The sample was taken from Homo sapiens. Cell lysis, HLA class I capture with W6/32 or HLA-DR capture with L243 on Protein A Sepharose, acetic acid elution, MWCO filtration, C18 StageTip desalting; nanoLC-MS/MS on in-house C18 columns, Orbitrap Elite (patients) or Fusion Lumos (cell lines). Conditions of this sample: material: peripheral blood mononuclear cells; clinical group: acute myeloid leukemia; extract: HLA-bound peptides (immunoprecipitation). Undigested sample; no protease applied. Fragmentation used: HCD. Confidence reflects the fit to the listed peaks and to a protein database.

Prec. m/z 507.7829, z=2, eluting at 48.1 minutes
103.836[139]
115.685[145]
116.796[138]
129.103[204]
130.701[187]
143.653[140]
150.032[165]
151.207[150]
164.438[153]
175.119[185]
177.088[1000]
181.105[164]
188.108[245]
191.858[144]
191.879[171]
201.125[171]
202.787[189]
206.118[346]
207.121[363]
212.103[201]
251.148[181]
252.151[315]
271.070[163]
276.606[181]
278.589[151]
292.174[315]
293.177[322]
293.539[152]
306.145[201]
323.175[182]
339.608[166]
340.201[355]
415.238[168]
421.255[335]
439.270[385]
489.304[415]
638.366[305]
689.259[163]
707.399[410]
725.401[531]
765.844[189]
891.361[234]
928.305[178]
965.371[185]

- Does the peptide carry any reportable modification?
  No, nothing to report.

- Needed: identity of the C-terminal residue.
  A, that is, alanine.

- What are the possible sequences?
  {"NPKVQASLSA": "almost certain"}

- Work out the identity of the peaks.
  177.088 (y_2), 725.401 (b_7), 707.399 (b_7-H2O), 439.270 (b_4), 340.201 (b_3), 421.255 (b_4-H2O), 638.366 (b_6), 212.103 (b_2), 323.175 (b_3-NH3)

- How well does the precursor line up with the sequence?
  That is an error of +0.7 ppm, since the calculated m/z is 507.7826.

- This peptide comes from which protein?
  Transcription factor BTF3 homolog 4 (BTF3L4, Q96K17), residues 71 to 80.